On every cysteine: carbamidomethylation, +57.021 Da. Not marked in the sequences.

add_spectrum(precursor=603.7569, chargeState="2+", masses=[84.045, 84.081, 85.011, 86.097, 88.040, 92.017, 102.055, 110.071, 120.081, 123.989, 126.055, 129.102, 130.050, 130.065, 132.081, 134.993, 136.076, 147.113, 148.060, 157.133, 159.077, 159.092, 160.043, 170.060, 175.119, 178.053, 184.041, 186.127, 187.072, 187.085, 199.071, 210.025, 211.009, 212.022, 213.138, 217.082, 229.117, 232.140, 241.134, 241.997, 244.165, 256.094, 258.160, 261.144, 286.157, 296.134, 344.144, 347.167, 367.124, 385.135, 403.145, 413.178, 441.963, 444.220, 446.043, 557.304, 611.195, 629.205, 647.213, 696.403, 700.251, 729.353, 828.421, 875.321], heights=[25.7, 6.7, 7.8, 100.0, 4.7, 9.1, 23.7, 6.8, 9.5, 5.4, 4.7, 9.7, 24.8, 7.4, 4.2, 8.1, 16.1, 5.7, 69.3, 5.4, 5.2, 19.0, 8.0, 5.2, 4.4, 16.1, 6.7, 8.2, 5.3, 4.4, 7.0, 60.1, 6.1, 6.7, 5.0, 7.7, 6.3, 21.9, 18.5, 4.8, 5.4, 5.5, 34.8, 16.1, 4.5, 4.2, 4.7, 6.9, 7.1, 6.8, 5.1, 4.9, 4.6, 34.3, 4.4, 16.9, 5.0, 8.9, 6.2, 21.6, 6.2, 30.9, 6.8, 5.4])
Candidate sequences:
- EGSEEDLDALE: 99%
Mods: none | Monoisotopic mass: 1205.4936 Da | Protein: Caspase-14 (CASP14, P31944) | Position in protein: 30-40 | Order not shown by the fragments: E1-G2, S3-E4, E5-D6, L7-D8
Peak identities: immonium E-18 (84.045), immonium L/I (86.097), immonium D (88.040), a1 (102.055), y1-18 (130.050), y1 (148.060), a2 (159.077), b2 (187.072), b3-18 (256.094), y2 (261.144), internal DLD (344.144), b4-18 (385.135), b4 (403.145), b6-18 (629.205), b6 (647.213), b8 (875.321)

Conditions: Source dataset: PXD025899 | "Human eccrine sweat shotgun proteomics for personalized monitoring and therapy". The material is from Homo sapiens. Recorded for this sample: material: eccrine sweat; clinical group: healthy. Digest: trypsin. Tandem mass spectra were obtained on Q Exactive Plus. Fragment m/z values are singly charged equivalents where a charge could be assigned, and as recorded otherwise.